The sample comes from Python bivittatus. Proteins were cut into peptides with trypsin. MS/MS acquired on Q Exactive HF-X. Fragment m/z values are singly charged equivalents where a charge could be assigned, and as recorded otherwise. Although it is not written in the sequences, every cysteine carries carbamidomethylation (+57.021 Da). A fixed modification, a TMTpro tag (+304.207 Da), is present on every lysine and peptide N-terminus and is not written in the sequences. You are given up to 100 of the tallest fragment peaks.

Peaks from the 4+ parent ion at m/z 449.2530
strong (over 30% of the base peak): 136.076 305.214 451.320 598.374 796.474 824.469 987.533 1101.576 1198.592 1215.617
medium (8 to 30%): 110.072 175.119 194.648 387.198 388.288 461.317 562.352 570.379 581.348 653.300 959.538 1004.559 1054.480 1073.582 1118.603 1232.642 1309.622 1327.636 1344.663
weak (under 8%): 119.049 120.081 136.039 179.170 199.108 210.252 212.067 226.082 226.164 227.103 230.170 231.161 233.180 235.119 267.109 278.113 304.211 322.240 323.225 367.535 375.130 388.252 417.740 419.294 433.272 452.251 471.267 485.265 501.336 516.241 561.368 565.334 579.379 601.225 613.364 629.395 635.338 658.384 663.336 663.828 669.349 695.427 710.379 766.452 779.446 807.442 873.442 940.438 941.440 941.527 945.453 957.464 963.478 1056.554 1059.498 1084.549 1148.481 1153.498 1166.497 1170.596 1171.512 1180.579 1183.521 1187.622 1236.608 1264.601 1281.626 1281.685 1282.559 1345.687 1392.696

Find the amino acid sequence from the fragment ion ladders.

Neutral precursor mass: 1792.983 Da, from m/z 449.2530 at charge 4+.

b ions: N-terminus first, starting mass one proton (1.007):
b1 461.317: +460.310 = R with the terminal +304.21
b2 598.374: +137.057 = H
b3 695.427: +97.053 = P
b4 824.469: +129.042 = E
b5 987.533: +163.064 = Y
b6 1101.576: +114.043 = N
b7 1215.617: +114.041 = N
Delta (MH+ - H2O - last b): 560.36 = a gap that may be K(+304.21) + Q (this step gives no order)

Putting the steps together: RHPEYNN(560.36 Da). This is not a full sequence.

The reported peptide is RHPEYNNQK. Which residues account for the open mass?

Gap 560.36 -> QK[+304.2071] (560.361)
Total: 1792.983 Da calculated, 1792.983 Da from the precursor.

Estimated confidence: very high, 99%
Ion assignments: 824.469: b4, 451.320: y1, 1101.576: b6, 305.214: whole tag, 796.474: a4, 1215.617: b7, 136.076: immonium Y, 1198.592: b7-NH3, 987.533: b5, 598.374: b2, 959.538: a5, 110.072: immonium H, 562.352: y2-NH3, 1073.582: a6, 461.317: b1, 581.348: b2-NH3, 570.379: a2, 1187.622: a7, 227.103: PE internal, 561.368: y2-H2O, 807.442: b4-NH3, 1084.549: b6-NH3, 231.161: b1++, 199.108: PE-CO internal, 695.427: b3, 226.164: y1++, 579.379: y2, 663.828: b8-NH3++, 235.119: HP internal, 663.336: b8-H2O++, 485.265: b5-H2O++, 278.113: YN internal